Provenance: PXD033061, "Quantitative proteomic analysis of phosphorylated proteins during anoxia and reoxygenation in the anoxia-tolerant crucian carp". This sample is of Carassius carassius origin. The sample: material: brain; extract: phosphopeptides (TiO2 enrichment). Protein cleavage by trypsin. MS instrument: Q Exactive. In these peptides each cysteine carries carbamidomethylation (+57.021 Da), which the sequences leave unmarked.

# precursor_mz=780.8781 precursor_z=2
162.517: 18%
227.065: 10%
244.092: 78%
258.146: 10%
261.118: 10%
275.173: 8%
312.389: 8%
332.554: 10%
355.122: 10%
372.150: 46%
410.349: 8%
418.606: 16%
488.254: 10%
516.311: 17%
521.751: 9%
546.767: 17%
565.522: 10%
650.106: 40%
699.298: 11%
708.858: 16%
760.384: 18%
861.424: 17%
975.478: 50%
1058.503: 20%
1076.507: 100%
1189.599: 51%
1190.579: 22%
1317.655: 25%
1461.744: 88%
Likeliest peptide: DQQLTNTEDQLQK
Reliability: firm
Next best: none
Molecular formula: C63H105N19O27; Monoisotopic mass: 1559.7427 Da; Error: -0.7 ppm; Explained intensity: 61%; Bonds covered: 8 of 12; Source protein: Leucine-rich repeat-containing protein DDB_G0290503 (LOC113044981, A0A6P6JM75); Precursor neutral mass: 1559.742 Da
Annotated peaks:
162.517: 18% [none]
227.065: 10% [b2-NH3]
244.092: 78% [b2]
258.146: 10% [y2-NH3]
261.118: 10% [none]
275.173: 8% [y2]
312.389: 8% [none]
332.554: 10% [none]
355.122: 10% [b3-NH3]
372.150: 46% [b3]
410.349: 8% [none]
418.606: 16% [none]
488.254: 10% [none]
516.311: 17% [y4]
521.751: 9% [none]
546.767: 17% [none]
565.522: 10% [none]
650.106: 40% [none]
699.298: 11% [none]
708.858: 16% [none]
760.384: 18% [y6]
861.424: 17% [y7]
975.478: 50% [y8]
1058.503: 20% [y9-H2O]
1076.507: 100% [y9]
1189.599: 51% [y10]
1190.579: 22% [none]
1317.655: 25% [y11]
1461.744: 88% [none]